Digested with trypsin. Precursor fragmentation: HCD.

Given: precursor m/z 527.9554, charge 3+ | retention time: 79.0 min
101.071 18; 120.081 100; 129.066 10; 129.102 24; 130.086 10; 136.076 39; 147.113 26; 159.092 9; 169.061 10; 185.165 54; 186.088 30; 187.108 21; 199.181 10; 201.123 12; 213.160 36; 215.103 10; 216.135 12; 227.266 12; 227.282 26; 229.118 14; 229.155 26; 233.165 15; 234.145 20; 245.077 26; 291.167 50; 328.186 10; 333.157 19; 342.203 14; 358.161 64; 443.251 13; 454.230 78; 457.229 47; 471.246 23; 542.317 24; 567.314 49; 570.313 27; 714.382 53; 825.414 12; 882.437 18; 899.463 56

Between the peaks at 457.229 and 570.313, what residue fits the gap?
The spacing comes out at 113.084. That corresponds to leucine or isoleucine (L/I), residue mass 113.084.

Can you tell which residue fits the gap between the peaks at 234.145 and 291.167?
The spacing comes out at 57.022. That corresponds to glycine (G), residue mass 57.021.

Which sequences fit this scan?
{"VLEDLIGQFLYGSK": 0.99}

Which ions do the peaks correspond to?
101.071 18 imm. Q; 120.081 100 imm. F; 129.066 10 none; 129.102 24 y1-18; 130.086 10 y1-17; 136.076 39 imm. Y; 147.113 26 y1; 159.092 9 none; 169.061 10 none; 185.165 54 a2; 186.088 30 internal-GQ; 187.108 21 none; 199.181 10 none; 201.123 12 internal-DL-28; 213.160 36 b2; 215.103 10 none; 216.135 12 y2-18; 227.266 12 none; 227.282 26 none; 229.118 14 internal-DL; 229.155 26 none; 233.165 15 none; 234.145 20 y2; 245.077 26 internal-ED; 291.167 50 y3; 328.186 10 none; 333.157 19 internal-GQF; 342.203 14 b3; 358.161 64 internal-LED; 443.251 13 none; 454.230 78 y4; 457.229 47 b4; 471.246 23 internal-LEDL; 542.317 24 a5; 567.314 49 y5; 570.313 27 b5; 714.382 53 y6; 825.414 12 y7-17; 882.437 18 y8-17; 899.463 56 y8

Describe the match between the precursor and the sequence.
The calculated value is m/z 527.9556, and the resulting error is -0.4 ppm.

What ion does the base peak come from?
m/z: 120.081 | Ion: imm. F | Description: the immonium ion of phenylalanine